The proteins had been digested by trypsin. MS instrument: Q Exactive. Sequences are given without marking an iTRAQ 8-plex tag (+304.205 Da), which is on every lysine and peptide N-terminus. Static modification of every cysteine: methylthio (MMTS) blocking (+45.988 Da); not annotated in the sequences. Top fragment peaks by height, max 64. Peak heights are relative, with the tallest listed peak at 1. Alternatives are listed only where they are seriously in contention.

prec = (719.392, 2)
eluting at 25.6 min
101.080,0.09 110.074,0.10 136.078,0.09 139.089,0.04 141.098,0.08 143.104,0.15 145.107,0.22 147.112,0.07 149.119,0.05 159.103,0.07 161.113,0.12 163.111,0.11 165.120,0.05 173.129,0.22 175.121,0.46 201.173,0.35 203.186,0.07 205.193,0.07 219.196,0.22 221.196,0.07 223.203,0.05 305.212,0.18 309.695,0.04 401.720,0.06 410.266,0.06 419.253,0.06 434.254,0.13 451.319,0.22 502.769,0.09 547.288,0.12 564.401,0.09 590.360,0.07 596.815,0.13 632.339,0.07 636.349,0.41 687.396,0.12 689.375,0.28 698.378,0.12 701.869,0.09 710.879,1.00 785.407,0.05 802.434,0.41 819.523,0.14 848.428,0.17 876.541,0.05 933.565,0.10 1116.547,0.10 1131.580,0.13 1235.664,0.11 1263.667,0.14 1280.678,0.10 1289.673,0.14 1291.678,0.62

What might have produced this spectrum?
1) ERPDQYVAR: good

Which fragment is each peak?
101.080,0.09[unassigned] 110.074,0.10[unassigned] 136.078,0.09[Imm-Y] 139.089,0.04[unassigned] 141.098,0.08[unassigned] 143.104,0.15[unassigned] 145.107,0.22[unassigned] 147.112,0.07[unassigned] 149.119,0.05[unassigned] 159.103,0.07[unassigned] 161.113,0.12[unassigned] 163.111,0.11[unassigned] 165.120,0.05[unassigned] 173.129,0.22[unassigned] 175.121,0.46[y1] 201.173,0.35[unassigned] 203.186,0.07[unassigned] 205.193,0.07[unassigned] 219.196,0.22[unassigned] 221.196,0.07[unassigned] 223.203,0.05[unassigned] 305.212,0.18[cleaved tag] 309.695,0.04[unassigned] 401.720,0.06[b4^2] 410.266,0.06[unassigned] 419.253,0.06[unassigned] 434.254,0.13[b1] 451.319,0.22[unassigned] 502.769,0.09[y8^2] 547.288,0.12[b6^2] 564.401,0.09[unassigned] 590.360,0.07[b2] 596.815,0.13[b7^2] 632.339,0.07[b8^2] 636.349,0.41[y5] 687.396,0.12[b3] 689.375,0.28[unassigned] 698.378,0.12[unassigned] 701.869,0.09[unassigned] 710.879,1.00[parent-17^2] 785.407,0.05[b4-17] 802.434,0.41[b4] 819.523,0.14[unassigned] 848.428,0.17[y7] 876.541,0.05[unassigned] 933.565,0.10[unassigned] 1116.547,0.10[unassigned] 1131.580,0.13[unassigned] 1235.664,0.11[a8] 1263.667,0.14[b8] 1280.678,0.10[unassigned] 1289.673,0.14[unassigned] 1291.678,0.62[unassigned]

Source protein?
Putative NAD(P)-binding domain-containing protein (Lalb_Chr03g0042331, A0A6A4QWR5, Lupinus albus), residues 99 to 107.

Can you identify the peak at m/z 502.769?
For m/z 502.769, the assignment is y8^2: the last 8 residues (RPDQYVAR), charge 2+.